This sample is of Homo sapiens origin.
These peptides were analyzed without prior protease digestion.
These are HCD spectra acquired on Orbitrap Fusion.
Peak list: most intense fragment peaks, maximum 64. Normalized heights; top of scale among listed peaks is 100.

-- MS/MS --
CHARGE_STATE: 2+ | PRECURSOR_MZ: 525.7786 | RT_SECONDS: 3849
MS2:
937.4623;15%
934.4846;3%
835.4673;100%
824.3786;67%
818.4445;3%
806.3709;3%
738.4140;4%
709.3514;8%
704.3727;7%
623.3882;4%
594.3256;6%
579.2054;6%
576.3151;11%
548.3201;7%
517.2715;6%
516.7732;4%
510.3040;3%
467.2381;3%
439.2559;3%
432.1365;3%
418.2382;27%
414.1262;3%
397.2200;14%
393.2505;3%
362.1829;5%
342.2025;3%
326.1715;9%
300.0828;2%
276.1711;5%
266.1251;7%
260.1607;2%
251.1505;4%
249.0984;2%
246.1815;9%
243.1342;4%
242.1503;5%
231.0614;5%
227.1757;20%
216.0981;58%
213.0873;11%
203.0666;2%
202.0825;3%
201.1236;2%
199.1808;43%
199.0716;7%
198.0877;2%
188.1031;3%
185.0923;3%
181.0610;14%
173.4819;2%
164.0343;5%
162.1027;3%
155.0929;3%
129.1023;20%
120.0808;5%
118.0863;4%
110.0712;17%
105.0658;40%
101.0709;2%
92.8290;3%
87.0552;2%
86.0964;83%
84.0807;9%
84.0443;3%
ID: LLDDSNFKV (prob. 0.99)
Modified residues: none; Calculated monoisotopic mass: 1049.5393 Da; Mass error: +3.2 ppm; Protein: TOG array regulator of axonemal microtubules protein 1 (TOGARAM1, Q9Y4F4); Order not fixed by the main ion series: S5-N6
Identified fragments:
84.0807 K-17 immonium
86.0964 L/I immonium
87.0552 N immonium
118.0863 y1
120.0808 F immonium
199.1808 a2
227.1757 b2
246.1815 y2
342.2025 b3
393.2505 y3
432.1365 int DDSN
467.2381 b8(2+)
516.7732 precursor-18(2+)
576.3151 y5-18
594.3256 y5
709.3514 y6
806.3709 y7-18
824.3786 y7
937.4623 y8
Likely co-fragmented peptide: SQPDLLHQL, 2+, precursor 525.78. Ions: b2 216.0981, y2 260.1607, y3 397.2200, y4 510.3040, y5 623.3882, y6 738.4140, y7 835.4673